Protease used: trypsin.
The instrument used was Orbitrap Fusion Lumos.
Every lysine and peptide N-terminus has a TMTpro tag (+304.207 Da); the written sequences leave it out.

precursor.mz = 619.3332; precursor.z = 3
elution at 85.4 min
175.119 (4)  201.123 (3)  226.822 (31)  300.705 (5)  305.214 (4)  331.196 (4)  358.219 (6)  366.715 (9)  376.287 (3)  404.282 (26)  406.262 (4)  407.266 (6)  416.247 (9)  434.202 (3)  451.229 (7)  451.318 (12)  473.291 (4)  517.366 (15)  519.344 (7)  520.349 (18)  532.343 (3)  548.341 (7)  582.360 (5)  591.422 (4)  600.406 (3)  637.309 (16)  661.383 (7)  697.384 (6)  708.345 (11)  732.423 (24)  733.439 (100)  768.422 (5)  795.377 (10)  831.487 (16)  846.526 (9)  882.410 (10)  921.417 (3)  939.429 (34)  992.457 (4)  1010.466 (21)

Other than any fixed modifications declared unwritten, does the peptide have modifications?
No, none to report.

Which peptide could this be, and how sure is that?
VITDIAGSSAWFER
Confidence: very high, 99%

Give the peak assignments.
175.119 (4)[y1]  201.123 (3)[?]  226.822 (31)[?]  300.705 (5)[?]  305.214 (4)[whole tag]  331.196 (4)[?]  358.219 (6)[?]  366.715 (9)[?]  376.287 (3)[a1]  404.282 (26)[b1]  406.262 (4)[?]  407.266 (6)[?]  416.247 (9)[?]  434.202 (3)[y3-17]  451.229 (7)[y3]  451.318 (12)[?]  473.291 (4)[?]  517.366 (15)[b2]  519.344 (7)[?]  520.349 (18)[?]  532.343 (3)[?]  548.341 (7)[?]  582.360 (5)[?]  591.422 (4)[?]  600.406 (3)[b3-18]  637.309 (16)[y4]  661.383 (7)[?]  697.384 (6)[?]  708.345 (11)[y5]  732.423 (24)[?]  733.439 (100)[b4]  768.422 (5)[?]  795.377 (10)[y6]  831.487 (16)[?]  846.526 (9)[b5]  882.410 (10)[y7]  921.417 (3)[y8-18]  939.429 (34)[y8]  992.457 (4)[y9-18]  1010.466 (21)[y9]

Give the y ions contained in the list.
y1, y3, y4, y5, y6, y7, y8 and y9.

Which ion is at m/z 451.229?
The ion y3 gives the peak at m/z 451.229; it corresponds to the last 3 residues (FER), charge 1+.

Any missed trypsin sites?
Count: 0.

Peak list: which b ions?
b1, b2, b4 and b5.